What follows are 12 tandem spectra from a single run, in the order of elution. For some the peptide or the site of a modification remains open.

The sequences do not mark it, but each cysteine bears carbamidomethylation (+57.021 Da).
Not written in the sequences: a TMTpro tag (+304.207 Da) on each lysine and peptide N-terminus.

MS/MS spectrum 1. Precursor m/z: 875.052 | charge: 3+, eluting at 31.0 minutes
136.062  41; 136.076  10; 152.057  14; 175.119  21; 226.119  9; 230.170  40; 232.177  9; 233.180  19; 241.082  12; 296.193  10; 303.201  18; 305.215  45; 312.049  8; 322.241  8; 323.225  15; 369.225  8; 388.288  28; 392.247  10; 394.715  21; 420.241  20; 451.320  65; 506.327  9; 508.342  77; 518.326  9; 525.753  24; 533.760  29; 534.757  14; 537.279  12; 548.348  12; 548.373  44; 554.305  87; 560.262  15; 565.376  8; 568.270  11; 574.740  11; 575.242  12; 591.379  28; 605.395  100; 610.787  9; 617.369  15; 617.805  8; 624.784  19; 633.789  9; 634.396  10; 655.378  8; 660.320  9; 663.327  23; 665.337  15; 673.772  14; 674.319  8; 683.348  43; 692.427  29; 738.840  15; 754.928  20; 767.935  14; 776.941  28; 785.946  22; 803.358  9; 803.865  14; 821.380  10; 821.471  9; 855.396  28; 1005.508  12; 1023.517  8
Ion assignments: 303.201 (y3++), 305.215 (cleaved tag), 392.247 (b1), 451.320 (y1), 508.342 (y2), 525.753 (b7-H3PO4++), 548.348 (b2), 574.740 (b7++), 575.242 (b7++ iso1), 605.395 (y3), 617.369 (b3-H3PO4), 673.772 (b9-H3PO4++), 692.427 (y4), 821.471 (y5)
Interpretation: SRS[Phospho]TCGDS[Phospho]EVEEESPGK picked at isotope +1, probable; SRST[Phospho]CGDS[Phospho]EVEEESPGK picked at isotope +1, unlikely
The doubt is over which residue is modified.
Elemental formula: C87[13C]14H168N24[15N]4O46P2S; From protein: Bromodomain-containing protein 1 (Brd1, G5E8P1); Organism: Mus musculus; Observed mass: 2622.134 Da (M+1 peak)

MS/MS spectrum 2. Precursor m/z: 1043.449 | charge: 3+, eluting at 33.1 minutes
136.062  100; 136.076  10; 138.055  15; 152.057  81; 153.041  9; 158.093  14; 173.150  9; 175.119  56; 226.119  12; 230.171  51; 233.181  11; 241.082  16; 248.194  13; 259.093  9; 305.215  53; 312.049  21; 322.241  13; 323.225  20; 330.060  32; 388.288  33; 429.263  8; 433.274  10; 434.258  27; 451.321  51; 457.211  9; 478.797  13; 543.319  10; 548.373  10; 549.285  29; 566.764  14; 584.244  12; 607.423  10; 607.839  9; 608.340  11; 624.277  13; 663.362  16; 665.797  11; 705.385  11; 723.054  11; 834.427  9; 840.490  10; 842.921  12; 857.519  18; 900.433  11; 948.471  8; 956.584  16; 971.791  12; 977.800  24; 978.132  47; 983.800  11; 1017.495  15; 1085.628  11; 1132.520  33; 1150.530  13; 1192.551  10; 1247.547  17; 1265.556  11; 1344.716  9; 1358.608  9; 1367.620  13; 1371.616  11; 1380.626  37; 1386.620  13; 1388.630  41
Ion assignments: 136.076 (imm. Y), 158.093 (y1-NH3), 175.119 (y1), 305.215 (cleaved tag), 429.263 (y4++), 434.258 (b1), 478.797 (y5++), 543.319 (y6++), 549.285 (b2), 566.764 (b7-H3PO4++), 607.423 (y2), 607.839 (y7++), 608.340 (y7++ iso1), 624.277 (b8-H3PO4++), 705.385 (b3), 834.427 (b4), 840.490 (y4-NH3), 842.921 (y11-H3PO4++), 857.519 (y4), 900.433 (y12-H3PO4++), 948.471 (b5), 956.584 (y5), 1017.495 (b6-H3PO4), 1085.628 (y6), 1132.520 (b7-H3PO4), 1247.547 (b8-H3PO4)
Interpretation: EDRENS[Phospho]DDT[Phospho]EEEEEVSYKR picked at isotope +1, confident
Elemental formula: C109[13C]14H195N29[15N]4O57P2; Observed mass: 3127.325 Da (M+1 peak)

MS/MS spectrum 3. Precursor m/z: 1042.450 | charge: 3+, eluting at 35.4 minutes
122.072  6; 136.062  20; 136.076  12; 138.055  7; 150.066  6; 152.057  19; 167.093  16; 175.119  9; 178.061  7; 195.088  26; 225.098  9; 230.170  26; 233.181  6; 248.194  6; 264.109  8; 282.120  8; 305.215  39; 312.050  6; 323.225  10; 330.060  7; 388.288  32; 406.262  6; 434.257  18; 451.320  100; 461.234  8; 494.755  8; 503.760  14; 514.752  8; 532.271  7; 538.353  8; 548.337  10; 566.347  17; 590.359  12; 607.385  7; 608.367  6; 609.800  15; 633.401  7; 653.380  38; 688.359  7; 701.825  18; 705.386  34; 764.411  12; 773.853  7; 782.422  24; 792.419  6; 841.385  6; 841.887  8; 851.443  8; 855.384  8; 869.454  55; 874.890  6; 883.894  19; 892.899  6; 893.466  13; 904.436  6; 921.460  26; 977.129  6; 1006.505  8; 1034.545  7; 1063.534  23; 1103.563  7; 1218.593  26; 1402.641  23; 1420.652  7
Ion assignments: 136.076 (imm. Y), 167.093 (internal GH-CO), 195.088 (internal GH), 225.098 (internal HS), 264.109 (internal GHS-H2O), 282.120 (internal GHS), 305.215 (cleaved tag), 406.262 (a1), 434.257 (b1), 451.320 (y1), 461.234 (b5++), 494.755 (y6-H2O++), 503.760 (y6++), 532.271 (y7++), 548.337 (y2-H2O), 566.347 (y2), 590.359 (b2), 609.800 (b8-H3PO4++), 653.380 (y3), 688.359 (b3-NH3), 705.386 (b3), 764.411 (y4-H2O), 782.422 (y4), 792.419 (b4), 851.443 (y5-H2O), 869.454 (y5), 893.466 (a5), 904.436 (b5-NH3), 921.460 (b5), 1006.505 (y6), 1034.545 (b6), 1063.534 (y7), 1103.563 (b7-H3PO4), 1218.593 (b8-H3PO4), 1420.652 (b10-H3PO4)
Interpretation: ERDSELS[Phospho]DSDS[Phospho]GYGVGHSESDK picked at isotope +1, possible; ERDSELS[Phospho]DSDSGY[Phospho]GVGHSESDK picked at isotope +1, possible; ERDSELS[Phospho]DS[Phospho]DSGYGVGHSESDK picked at isotope +1, unlikely
The doubt is over which residue is modified.
From protein: E3 ubiquitin-protein ligase UHRF1 (Uhrf1, Q8VDF2); Organism: Mus musculus; Observed mass: 3124.328 Da (M+1 peak)

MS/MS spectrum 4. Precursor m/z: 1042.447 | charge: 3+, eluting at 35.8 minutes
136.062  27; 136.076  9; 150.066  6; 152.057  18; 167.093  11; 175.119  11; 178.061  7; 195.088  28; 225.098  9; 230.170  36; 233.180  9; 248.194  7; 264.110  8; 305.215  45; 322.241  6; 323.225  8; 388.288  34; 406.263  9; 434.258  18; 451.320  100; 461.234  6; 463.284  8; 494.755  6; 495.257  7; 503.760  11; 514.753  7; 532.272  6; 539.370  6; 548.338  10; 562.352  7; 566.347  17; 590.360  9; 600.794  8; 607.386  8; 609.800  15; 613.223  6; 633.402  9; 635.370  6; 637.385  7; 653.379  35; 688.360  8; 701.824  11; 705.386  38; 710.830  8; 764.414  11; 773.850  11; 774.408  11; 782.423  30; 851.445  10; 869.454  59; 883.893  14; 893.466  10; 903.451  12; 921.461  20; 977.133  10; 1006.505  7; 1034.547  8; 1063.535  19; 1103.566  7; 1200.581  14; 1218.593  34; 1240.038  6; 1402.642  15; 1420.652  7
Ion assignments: 136.076 (imm. Y), 167.093 (internal GH-CO), 195.088 (internal GH), 225.098 (internal HS), 305.215 (cleaved tag), 406.263 (a1), 434.258 (b1), 451.320 (y1), 461.234 (b5++), 494.755 (y6-H2O++), 495.257 (y6-H2O++ iso1), 503.760 (y6++), 532.272 (y7++), 548.338 (y2-H2O), 566.347 (y2), 590.360 (b2), 609.800 (b8-H3PO4++), 635.370 (y3-H2O), 653.379 (y3), 688.360 (b3-NH3), 705.386 (b3), 710.830 (b10-H3PO4++), 764.414 (y4-H2O), 774.408 (b4-H2O), 782.423 (y4), 851.445 (y5-H2O), 869.454 (y5), 893.466 (a5), 903.451 (b5-H2O), 921.461 (b5), 1006.505 (y6), 1034.547 (b6), 1063.535 (y7), 1103.566 (b7-H3PO4), 1218.593 (b8-H3PO4), 1420.652 (b10-H3PO4)
Interpretation: ERDSELS[Phospho]DSDS[Phospho]GYGVGHSESDK picked at isotope +1, possible; ERDSELS[Phospho]DSDSGY[Phospho]GVGHSESDK picked at isotope +1, possible
The doubt is over which residue is modified.
From protein: E3 ubiquitin-protein ligase UHRF1 (Uhrf1, Q8VDF2); Organism: Mus musculus; Observed mass: 3124.319 Da (M+1 peak)

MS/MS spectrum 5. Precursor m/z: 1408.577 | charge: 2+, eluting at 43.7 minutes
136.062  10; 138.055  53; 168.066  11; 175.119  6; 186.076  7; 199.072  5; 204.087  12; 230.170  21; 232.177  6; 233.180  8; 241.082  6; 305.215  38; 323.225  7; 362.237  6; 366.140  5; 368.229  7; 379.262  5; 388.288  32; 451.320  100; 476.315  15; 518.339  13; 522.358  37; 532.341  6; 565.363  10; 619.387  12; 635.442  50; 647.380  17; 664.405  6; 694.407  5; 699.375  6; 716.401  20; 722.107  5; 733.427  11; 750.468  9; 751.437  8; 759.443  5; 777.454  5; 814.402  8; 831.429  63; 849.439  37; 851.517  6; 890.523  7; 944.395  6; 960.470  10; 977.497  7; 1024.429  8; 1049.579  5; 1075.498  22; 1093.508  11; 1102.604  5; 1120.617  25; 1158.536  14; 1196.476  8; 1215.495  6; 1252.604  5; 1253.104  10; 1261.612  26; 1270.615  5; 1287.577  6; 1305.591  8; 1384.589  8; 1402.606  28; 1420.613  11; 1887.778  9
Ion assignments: none made
Interpretation: unknown
Observed mass: 2815.139 Da

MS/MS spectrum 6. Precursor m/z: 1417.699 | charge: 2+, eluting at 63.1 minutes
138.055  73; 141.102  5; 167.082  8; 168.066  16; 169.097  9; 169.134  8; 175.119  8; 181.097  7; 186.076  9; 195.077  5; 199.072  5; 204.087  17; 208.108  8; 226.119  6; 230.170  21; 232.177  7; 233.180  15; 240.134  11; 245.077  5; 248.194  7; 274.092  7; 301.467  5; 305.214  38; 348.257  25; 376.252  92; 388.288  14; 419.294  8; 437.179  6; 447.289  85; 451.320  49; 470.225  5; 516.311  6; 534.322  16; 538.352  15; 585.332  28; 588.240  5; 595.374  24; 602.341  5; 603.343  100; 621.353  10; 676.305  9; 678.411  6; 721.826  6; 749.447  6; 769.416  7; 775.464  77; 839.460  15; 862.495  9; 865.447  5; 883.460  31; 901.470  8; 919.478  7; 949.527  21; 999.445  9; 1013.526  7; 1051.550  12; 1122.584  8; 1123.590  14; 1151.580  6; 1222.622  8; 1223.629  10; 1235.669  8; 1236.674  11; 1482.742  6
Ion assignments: 141.102 (internal PA-CO), 169.097 (internal PA), 240.134 (internal PAA), 305.214 (cleaved tag), 348.257 (a1), 376.252 (b1), 419.294 (a2), 447.289 (b2), 451.320 (y1), 470.225 (internal PVASD), 516.311 (b3-H2O), 534.322 (b3), 538.352 (y2), 595.374 (y3), 603.343 (b4-H2O), 621.353 (b4), 678.411 (y4-CH4SO), 775.464 (y5-CH4SO), 839.460 (y5), 862.495 (y6-CH4SO), 901.470 (b7-H3PO4), 949.527 (y7-CH4SO), 999.445 (b7), 1013.526 (y7), 1151.580 (y9-CH4SO), 1222.622 (y10-CH4SO), 1223.629 (y10-CH4SO iso1), 1482.742 (y12)
Interpretation: AASSPS[Phospho]NPAALPVASDSSPM[Oxidation]GSK picked at isotope +1, likely; AASS[Phospho]PSNPAALPVASDSSPM[Oxidation]GSK picked at isotope +1, unlikely; AASSPSNPAALPVAS[Phospho]DSSPM[Oxidation]GSK picked at isotope +1, unlikely
The doubt is over which residue is modified.
From protein: Retinoic acid-induced protein 1 (Rai1, Q61818); Organism: Mus musculus; Observed mass: 2833.383 Da (M+1 peak)

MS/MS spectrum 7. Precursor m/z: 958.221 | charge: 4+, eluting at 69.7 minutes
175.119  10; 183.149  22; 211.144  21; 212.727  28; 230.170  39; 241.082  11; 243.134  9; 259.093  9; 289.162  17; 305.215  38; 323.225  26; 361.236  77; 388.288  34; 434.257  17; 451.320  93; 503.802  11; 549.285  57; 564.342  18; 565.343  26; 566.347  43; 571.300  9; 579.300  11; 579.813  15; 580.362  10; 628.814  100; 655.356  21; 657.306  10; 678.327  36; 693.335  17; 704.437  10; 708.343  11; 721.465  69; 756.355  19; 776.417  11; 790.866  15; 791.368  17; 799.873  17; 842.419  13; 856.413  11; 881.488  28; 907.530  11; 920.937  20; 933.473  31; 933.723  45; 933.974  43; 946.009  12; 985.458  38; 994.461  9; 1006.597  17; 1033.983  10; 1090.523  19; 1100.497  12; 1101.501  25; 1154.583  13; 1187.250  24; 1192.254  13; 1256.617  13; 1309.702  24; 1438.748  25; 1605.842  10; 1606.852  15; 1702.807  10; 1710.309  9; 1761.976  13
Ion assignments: 183.149 (internal PL-CO), 211.144 (internal PL), 241.082 (internal EE-H2O), 243.134 (internal EI), 259.093 (internal EE), 305.215 (cleaved tag), 361.236 (y3++), 434.257 (b1), 451.320 (y1), 503.802 (y6++), 549.285 (b2), 571.300 (b7++), 628.814 (b8++), 655.356 (y9++), 678.327 (b3), 693.335 (b9++), 704.437 (y3-NH3), 721.465 (y3), 756.355 (b11-H3PO4++), 776.417 (y11++), 799.873 (b12-H3PO4++), 856.413 (b13-H3PO4++), 881.488 (y13++), 907.530 (y5), 920.937 (b14-H3PO4++), 933.473 (p-H3PO4++++), 933.723 (p-H3PO4++++ iso1), 933.974 (p-H3PO4++++ iso2), 946.009 (y14++), 985.458 (b15-H3PO4++), 1006.597 (y6), 1033.983 (b16-H3PO4++), 1090.523 (b17-H3PO4++), 1256.617 (b8), 1309.702 (y9), 1438.748 (y10), 1761.976 (y13)
Interpretation: EDEIRGHDEGS[Phospho]SLEEPLIESSEVADNRK picked at isotope +1, probable; EDEIRGHDEGSS[Phospho]LEEPLIESSEVADNRK picked at isotope +1, unlikely
The doubt is over which residue is modified.
Elemental formula: C144[13C]14H257N40[15N]4O63P; From protein: Zinc finger protein Helios (Ikzf2, P81183); Organism: Mus musculus; Observed mass: 3828.855 Da (M+1 peak)

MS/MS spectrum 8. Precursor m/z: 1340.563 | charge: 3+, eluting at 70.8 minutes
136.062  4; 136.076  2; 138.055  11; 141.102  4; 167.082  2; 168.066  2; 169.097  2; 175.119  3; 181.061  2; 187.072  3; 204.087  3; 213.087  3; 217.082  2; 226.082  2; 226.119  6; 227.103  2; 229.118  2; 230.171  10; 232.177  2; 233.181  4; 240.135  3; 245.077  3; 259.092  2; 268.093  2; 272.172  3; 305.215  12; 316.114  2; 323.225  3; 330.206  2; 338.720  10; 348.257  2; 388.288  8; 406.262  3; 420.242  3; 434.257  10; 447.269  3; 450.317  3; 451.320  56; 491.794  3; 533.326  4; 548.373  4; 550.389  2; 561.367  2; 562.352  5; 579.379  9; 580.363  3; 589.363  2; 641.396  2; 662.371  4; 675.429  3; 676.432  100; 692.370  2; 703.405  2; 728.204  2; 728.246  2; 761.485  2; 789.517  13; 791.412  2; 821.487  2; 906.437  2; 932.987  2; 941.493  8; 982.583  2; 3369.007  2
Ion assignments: 187.072 (internal GE), 217.082 (internal SE), 226.119 (internal PQ), 229.118 (internal VE), 245.077 (internal ED), 259.092 (internal EE), 305.215 (cleaved tag), 316.114 (internal GEE), 330.206 (y3-NH3++), 338.720 (y3++), 406.262 (a1), 434.257 (b1), 451.320 (y1), 533.326 (b2), 561.367 (y2-H2O), 562.352 (y2-NH3), 579.379 (y2), 662.371 (b3), 676.432 (y3), 789.517 (y4), 791.412 (b4), 906.437 (b5)
Interpretation: EVEEDS[Phospho]EDEEM[Oxidation]SEDEDDSSGEEEVVIPQK picked at isotope +2, unlikely; EVEEDSEDEEM[Oxidation]SEDEDDS[Phospho]SGEEEVVIPQK picked at isotope +2, unlikely; EVEEDSEDEEM[Oxidation]SEDEDDSS[Phospho]GEEEVVIPQK picked at isotope +2, unlikely; EVEEDSEDEEM[Oxidation]S[Phospho]EDEDDSSGEEEVVIPQK picked at isotope +2, unlikely
The doubt is over which residue is modified.
From protein: Nucleolin (Ncl, P09405); Organism: Mus musculus; Observed mass: 4018.667 Da (M+2 peak)

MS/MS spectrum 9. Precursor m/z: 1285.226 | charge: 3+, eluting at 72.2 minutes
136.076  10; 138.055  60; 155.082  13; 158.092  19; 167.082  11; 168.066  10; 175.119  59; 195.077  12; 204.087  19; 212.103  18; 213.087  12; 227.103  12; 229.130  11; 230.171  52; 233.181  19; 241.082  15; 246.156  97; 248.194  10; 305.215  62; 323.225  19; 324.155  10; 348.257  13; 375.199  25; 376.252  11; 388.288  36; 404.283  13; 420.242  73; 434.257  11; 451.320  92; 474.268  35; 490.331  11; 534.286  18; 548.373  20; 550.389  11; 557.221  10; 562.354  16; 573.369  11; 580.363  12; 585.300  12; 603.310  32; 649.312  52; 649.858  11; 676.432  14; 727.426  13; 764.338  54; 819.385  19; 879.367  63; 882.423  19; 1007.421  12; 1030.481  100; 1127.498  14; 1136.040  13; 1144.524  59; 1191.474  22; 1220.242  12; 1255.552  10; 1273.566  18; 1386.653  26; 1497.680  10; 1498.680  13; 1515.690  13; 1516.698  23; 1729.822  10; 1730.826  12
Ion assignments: 136.076 (imm. Y), 158.092 (y1-NH3), 175.119 (y1), 212.103 (internal NP), 229.130 (y2-NH3), 246.156 (y2), 305.215 (cleaved tag), 375.199 (y3), 420.242 (b1), 474.268 (y4), 490.331 (internal KG), 534.286 (b2), 557.221 (internal PNSEE), 585.300 (y5-H2O), 603.310 (y5), 649.312 (b3), 764.338 (b4), 819.385 (y7), 879.367 (b5), 1007.421 (b6), 1030.481 (y9), 1127.498 (y10-NH3), 1144.524 (y10), 1191.474 (b8-H3PO4), 1255.552 (y11-H2O), 1273.566 (y11), 1386.653 (y12), 1497.680 (y13-H2O), 1498.680 (y13-NH3), 1515.690 (y13), 1516.698 (y13 iso1), 1729.822 (y15), 1730.826 (y15 iso1)
Interpretation: DNDDDQS[Phospho]DKGT[Phospho]YTIELENPNSEEVEAR picked at isotope +2, possible; DNDDDQS[Phospho]DKGTY[Phospho]TIELENPNSEEVEAR picked at isotope +2, possible; DNDDDQSDKGT[Phospho]Y[Phospho]TIELENPNSEEVEAR picked at isotope +2, unlikely; DNDDDQS[Phospho]DKGTYT[Phospho]IELENPNSEEVEAR picked at isotope +2, unlikely
The doubt is over which residue is modified.
From protein: Centrosomal protein of 170 kDa (Cep170, Q6A065); Organism: Mus musculus; Observed mass: 3852.656 Da (M+2 peak)

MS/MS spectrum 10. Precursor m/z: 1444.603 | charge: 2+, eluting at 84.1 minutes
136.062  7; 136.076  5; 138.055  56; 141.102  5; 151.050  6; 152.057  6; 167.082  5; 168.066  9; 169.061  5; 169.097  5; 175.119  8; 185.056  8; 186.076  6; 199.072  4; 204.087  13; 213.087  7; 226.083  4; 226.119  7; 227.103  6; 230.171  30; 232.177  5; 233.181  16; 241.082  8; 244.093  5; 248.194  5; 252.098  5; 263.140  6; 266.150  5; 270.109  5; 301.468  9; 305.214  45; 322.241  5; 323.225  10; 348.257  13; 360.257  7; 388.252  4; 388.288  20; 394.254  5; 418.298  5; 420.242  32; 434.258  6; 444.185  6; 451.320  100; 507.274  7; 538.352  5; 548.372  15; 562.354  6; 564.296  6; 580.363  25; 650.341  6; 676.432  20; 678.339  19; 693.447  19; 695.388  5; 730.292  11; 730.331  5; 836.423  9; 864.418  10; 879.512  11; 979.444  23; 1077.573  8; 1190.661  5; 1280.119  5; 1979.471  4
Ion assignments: 305.214 (cleaved tag), 420.242 (b1), 451.320 (y1), 507.274 (b2), 562.354 (y2-H2O), 564.296 (b3), 580.363 (y2), 650.341 (a4), 678.339 (b4), 693.447 (y3), 836.423 (a5), 864.418 (b5), 879.512 (y5), 979.444 (b6), 1077.573 (y7-H3PO4), 1190.661 (y8-H3PO4)
Interpretation: DSGNWDT[Phospho]S[Phospho]GSELS[Phospho]EGELEK, unlikely; DSGNWDT[Phospho]SGS[Phospho]ELS[Phospho]EGELEK, unlikely; DSGNWDTS[Phospho]GS[Phospho]ELS[Phospho]EGELEK, unlikely
The doubt is over which residue is modified.
From protein: Pre-mRNA-processing factor 40 homolog A (Prpf40a, Q9R1C7); Organism: Mus musculus; Observed mass: 2887.191 Da

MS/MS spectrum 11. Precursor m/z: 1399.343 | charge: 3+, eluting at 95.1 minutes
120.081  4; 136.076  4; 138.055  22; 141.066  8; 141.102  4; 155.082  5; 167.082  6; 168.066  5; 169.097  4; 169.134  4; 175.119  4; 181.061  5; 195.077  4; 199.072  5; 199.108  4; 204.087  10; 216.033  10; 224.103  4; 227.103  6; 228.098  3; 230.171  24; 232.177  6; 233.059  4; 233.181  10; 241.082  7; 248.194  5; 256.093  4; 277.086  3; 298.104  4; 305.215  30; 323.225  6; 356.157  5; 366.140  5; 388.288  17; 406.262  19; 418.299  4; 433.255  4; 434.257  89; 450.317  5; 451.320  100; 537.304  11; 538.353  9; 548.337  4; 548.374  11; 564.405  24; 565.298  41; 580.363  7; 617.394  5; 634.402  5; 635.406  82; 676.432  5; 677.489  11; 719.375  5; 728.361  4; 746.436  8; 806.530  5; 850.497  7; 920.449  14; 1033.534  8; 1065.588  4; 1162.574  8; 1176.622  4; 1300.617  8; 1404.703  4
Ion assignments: 141.102 (internal PA-CO), 155.082 (internal PG), 169.097 (internal PA), 199.108 (internal PE-CO), 227.103 (internal PE), 305.215 (cleaved tag), 356.157 (internal PGSN), 406.262 (a1), 434.257 (b1), 451.320 (y1), 537.304 (a2), 538.353 (y2), 565.298 (b2), 617.394 (y3-H2O), 635.406 (y3), 719.375 (b4), 746.436 (y4-NH3), 850.497 (y5), 920.449 (b6), 1033.534 (b7), 1065.588 (y7), 1162.574 (b8), 1176.622 (y8-NH3)
Interpretation: EMPGSNIESS[Phospho]PEVEERPAVLS[Phospho]ALDQSQSQPSK picked at isotope +1, possible; EMPGSNIES[Phospho]S[Phospho]PEVEERPAVLSALDQSQSQPSK picked at isotope +1, unlikely; EMPGSNIES[Phospho]SPEVEERPAVLS[Phospho]ALDQSQSQPSK picked at isotope +1, unlikely
The doubt is over which residue is modified.
From protein: Serine/arginine repetitive matrix protein 2 (Srrm2, Q8BTI8); Organism: Mus musculus; Observed mass: 4195.007 Da (M+1 peak)

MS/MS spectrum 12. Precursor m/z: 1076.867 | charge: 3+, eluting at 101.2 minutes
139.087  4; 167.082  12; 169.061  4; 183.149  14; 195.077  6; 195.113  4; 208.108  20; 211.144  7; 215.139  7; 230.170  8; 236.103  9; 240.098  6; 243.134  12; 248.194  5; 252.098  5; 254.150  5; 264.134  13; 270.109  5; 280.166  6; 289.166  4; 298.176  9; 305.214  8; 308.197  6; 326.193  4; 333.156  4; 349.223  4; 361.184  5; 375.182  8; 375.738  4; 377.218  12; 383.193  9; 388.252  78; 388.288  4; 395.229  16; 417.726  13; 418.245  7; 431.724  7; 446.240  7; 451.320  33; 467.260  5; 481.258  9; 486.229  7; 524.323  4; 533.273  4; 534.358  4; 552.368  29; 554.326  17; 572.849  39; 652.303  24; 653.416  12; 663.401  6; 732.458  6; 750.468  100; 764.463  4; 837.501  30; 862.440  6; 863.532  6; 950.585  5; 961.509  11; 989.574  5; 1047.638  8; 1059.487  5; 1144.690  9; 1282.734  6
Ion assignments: 183.149 (internal PL-CO), 195.113 (internal PP), 211.144 (internal PL), 215.139 (internal LE-CO), 243.134 (internal LE), 280.166 (internal PLS-H2O), 298.176 (internal PLS), 305.214 (cleaved tag), 308.197 (internal PPL), 375.738 (y4++), 395.229 (internal PPLS), 451.320 (y1), 486.229 (b1), 524.323 (y7++), 534.358 (y2-H2O), 552.368 (y2), 572.849 (y8++), 652.303 (b3-H3PO4), 653.416 (y3), 732.458 (y4-H2O), 750.468 (y4), 837.501 (y5), 862.440 (b5-H3PO4), 950.585 (y6), 1047.638 (y7), 1144.690 (y8)
Interpretation: T[Phospho]PS[Phospho]PLALEDTVELSS[Phospho]PPLSPTTK, possible; T[Phospho]PS[Phospho]PLALEDT[Phospho]VELSSPPLSPTTK, unlikely; T[Phospho]PS[Phospho]PLALEDTVELS[Phospho]SPPLSPTTK, unlikely
The doubt is over which residue is modified.
From protein: Lymphocyte-specific protein 1 (Lsp1, P19973); Organism: Mus musculus; Observed mass: 3227.579 Da

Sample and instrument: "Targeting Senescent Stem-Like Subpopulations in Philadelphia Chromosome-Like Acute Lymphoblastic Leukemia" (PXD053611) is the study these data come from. Sample source (organism): Mus musculus. Recorded for this sample: run type: fraction series; material: leukemia cells from xenograft; health: CRLF2-rearranged Ph-like B-cell acute lymphoblastic leukemia; treatment: ruxolitinib in vivo; extract: TiO2 phosphopeptide enrichment; mixed channels: ruxolitinib 0, 3, 7, 28, 56 days in two xenograft models; fraction: 5. The peptides come from proteins digested with trypsin. Acquired on Q Exactive HF with HCD.